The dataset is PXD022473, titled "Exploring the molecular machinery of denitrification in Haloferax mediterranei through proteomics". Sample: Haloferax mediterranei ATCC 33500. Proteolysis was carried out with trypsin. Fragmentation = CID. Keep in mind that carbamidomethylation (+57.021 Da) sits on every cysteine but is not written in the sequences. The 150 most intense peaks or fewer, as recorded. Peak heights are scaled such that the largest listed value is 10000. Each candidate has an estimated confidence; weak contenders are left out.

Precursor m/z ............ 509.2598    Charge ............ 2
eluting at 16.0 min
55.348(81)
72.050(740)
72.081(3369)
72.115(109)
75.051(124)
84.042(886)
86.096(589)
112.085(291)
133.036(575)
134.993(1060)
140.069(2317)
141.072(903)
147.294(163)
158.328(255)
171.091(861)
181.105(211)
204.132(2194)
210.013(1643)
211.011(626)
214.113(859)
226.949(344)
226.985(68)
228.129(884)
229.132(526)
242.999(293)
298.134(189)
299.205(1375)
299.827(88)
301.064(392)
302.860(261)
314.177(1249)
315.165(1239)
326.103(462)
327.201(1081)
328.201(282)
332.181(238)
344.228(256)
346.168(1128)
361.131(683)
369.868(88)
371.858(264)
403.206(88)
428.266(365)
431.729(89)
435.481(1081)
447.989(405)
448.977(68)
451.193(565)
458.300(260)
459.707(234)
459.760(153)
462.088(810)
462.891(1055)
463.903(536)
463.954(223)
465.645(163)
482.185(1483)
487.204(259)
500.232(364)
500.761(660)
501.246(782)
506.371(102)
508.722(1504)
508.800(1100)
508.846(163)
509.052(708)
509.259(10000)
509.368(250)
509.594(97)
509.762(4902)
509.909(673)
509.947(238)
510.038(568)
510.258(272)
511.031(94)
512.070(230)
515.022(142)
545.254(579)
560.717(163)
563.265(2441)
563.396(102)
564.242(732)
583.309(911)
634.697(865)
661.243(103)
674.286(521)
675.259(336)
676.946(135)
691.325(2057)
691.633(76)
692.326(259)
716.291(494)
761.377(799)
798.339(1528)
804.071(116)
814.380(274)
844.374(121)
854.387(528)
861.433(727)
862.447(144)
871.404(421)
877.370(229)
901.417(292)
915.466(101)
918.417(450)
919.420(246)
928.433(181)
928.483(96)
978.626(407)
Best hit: VGGLQCAQGK
Assignment confidence: very likely
Modified residues: only the fixed ones | Chemical formula: C41H72N14O14S | Monoisotopic mass: 1016.5073 Da | Precursor mass error: -2.2 ppm | Intensity explained: 42% | Bonds covered: 5 of 9 | Precursor neutral mass: 1016.505 Da
Identified fragments: 72.081 immonium V, 86.096 immonium L/I, 204.132 y2, 315.165 y3-NH3, 327.201 b4, 328.201 b4 13C, 346.168 y6++, 509.259 parent++, 509.762 parent++ 13C, 563.265 y5, 674.286 y6-NH3, 691.325 y6, 692.326 y6 13C, 814.380 b8, 854.387 b9-NH3, 861.433 y8, 871.404 b9, 901.417 y9-NH3